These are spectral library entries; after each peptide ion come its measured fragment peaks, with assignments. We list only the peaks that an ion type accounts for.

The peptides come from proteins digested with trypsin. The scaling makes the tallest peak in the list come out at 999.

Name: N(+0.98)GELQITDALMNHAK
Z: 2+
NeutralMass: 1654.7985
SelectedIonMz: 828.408
msms:
  102.055: 98  # imm. E
  110.071: 360  # imm. H
  129.102: 266  # y1-18
  130.086: 104  # y1-17
  147.113: 186  # y1
  173.055: 136  # b2
  187.071: 87  # internal GE
  197.128: 130  # internal IT-18
  201.123: 93  # y2-17
  215.138: 93  # internal IT
  218.149: 104  # y2
  242.149: 276  # internal LQ
  243.133: 85  # internal EL
  274.103: 110  # a3
  284.086: 86  # b3-18
  302.097: 807  # b3
  355.209: 195  # y3
  387.186: 147  # a4
  397.171: 119  # b4-18
  415.181: 324  # b4
  469.250: 156  # y4
  526.212: 167  # b5-17
  543.240: 199  # b5
  600.291: 218  # y5
  656.321: 118  # b6
  713.376: 120  # y6
  784.412: 301  # y7
  854.380: 149  # b8-18
  899.436: 301  # y8
  983.461: 143  # y9-17
  1000.485: 999  # y9
  1096.548: 100  # y10-17
  1113.568: 612  # y10
  1224.604: 229  # y11-17
  1241.629: 266  # y11
Certainty: near certain, 98%

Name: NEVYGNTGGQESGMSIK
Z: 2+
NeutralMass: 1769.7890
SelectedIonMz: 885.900
msms:
  129.102: 135  # y1-18
  136.075: 295  # imm. Y
  147.112: 134  # y1
  216.097: 292  # a2
  226.082: 92  # b2-18
  244.092: 999  # b2
  325.150: 82  # b3-18
  343.160: 605  # b3
  347.228: 74  # y3
  535.292: 81  # y5
  596.274: 80  # y12-17^2+
  622.323: 87  # y6
  993.462: 312  # y10
  1094.515: 143  # y11
  1208.553: 249  # y12
  1265.584: 517  # y13
  1428.640: 483  # y14
Certainty: near certain, 99%